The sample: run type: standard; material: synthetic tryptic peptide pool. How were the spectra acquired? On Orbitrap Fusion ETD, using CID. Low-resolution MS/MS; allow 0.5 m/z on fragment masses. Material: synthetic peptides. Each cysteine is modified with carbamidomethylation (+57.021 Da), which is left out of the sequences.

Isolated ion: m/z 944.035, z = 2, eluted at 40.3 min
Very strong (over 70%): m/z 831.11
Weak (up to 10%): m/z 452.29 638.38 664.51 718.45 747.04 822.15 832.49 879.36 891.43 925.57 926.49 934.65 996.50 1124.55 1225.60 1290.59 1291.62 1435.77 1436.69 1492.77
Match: LIPAGPITQGTTVSAYVAK
Match confidence: 90%
Alternatives: none
Formula: C86H143N21O26 | Measured neutral mass: 1886.055 Da | Order not fixed by the main ion series: P3-A4, P6-Q9, G10-V13, S14-K19
Fragment ions: {"831.11": "y17^2+", "822.15": "y17-H2O^2+", "996.50": "y10", "1435.77": "y14", "747.04": "y15^2+", "638.38": "y6", "452.29": "b5", "1436.69": "y14 isotope"}